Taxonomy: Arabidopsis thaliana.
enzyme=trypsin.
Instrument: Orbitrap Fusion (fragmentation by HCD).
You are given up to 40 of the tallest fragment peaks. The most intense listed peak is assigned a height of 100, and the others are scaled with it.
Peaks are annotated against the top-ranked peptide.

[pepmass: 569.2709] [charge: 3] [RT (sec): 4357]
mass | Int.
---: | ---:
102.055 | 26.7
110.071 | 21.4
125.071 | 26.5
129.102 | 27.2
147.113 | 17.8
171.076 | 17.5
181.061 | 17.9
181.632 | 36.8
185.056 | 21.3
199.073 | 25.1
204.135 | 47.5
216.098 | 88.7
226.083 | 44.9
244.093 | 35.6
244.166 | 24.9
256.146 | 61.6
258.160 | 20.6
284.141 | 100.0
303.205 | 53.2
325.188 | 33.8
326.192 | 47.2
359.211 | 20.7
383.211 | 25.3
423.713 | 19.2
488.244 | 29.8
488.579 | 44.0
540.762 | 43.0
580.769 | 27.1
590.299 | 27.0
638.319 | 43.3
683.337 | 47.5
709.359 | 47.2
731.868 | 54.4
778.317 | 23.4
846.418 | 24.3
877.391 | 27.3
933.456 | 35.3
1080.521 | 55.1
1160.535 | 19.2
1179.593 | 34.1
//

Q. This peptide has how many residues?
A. Length: 15 residues.

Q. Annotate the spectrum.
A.
102.055: imm(E)
110.071: imm(H)
129.102: y1-H2O
147.113: y1
204.135: y2
216.098: a2
226.083: b2-H2O
244.093: b2
256.146: PW-CO internal
284.141: PW internal
303.205: y3
383.211: PWV internal
423.713: y8^2
488.244: y13^3
488.579: y13^3+i
540.762: y10^2
590.299: y11^2
638.319: y6
683.337: y12^2
709.359: y7
731.868: y13^2
846.418: y8
933.456: y9
1080.521: y10
1179.593: y11

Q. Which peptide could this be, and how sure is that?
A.
1. NEPWVFSHAGYDVGK: almost certain, 99%